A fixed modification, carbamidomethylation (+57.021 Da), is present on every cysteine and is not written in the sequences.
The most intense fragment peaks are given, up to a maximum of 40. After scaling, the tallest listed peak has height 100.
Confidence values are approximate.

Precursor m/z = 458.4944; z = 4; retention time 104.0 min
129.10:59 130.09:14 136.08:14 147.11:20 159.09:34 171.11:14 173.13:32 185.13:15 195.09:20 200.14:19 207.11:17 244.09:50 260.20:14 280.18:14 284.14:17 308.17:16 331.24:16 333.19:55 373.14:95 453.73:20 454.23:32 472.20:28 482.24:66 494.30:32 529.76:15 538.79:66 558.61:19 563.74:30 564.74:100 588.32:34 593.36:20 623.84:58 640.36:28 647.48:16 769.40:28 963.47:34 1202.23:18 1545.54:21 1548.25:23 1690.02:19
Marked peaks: y(1) +K 147.11 | y(2) +W 333.19 | y(5) +LGH 640.36 | y(6) +E 769.40 | y(7)(2+) +H 453.73 | y(8)(2+) +G 482.24 | y(9)(2+) +L 538.79 | y(10)(2+) +V 588.32 | y(11)(2+) +A 623.84 | b(2) +NE 244.09 | b(3) +E 373.14 | b(4) +V 472.20 | y(1)-H2O 129.10 | y(1)-NH3 130.09 | parent-NH3(4+) 454.23 | int. AV 171.11 | int. LA 185.13 | int. GH 195.09 | int. LGH 308.17 | Imm-W 159.09
Match: NEEVLAVLGHELGHWK
ID confidence: secure
Modifications: none
Chemical formula: C83H127N23O24
Error: +3.3 ppm
Bonds covered: 12 of 15
From protein: CAAX prenyl protease 1 homolog (Zmpste24, Q80W54)
Residues: 326-341
Taxon: Mus musculus
Neutral mass: 1829.948 Da
Order not fixed by the main ion series: N1-E2, L12-H14

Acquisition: The sample was sourced from Mus musculus. Ten commonly used mouse syngeneic tumor models were characterised by proteomics, alongside genomics and transcriptomics, to compare them with human tumors for immuno-oncology model selection. Cells grown in vitro and tumors grown in immunocompetent strain-matched mice were split into membrane-enriched and soluble fractions. These runs are membrane fractions, one per model. Conditions of this sample: strain: F9; tumor type: teratocarcinoma; extract: membrane-enriched fraction. The enzyme used for digestion was trypsin. Tandem mass spectra were obtained on Q Exactive by means of HCD fragmentation.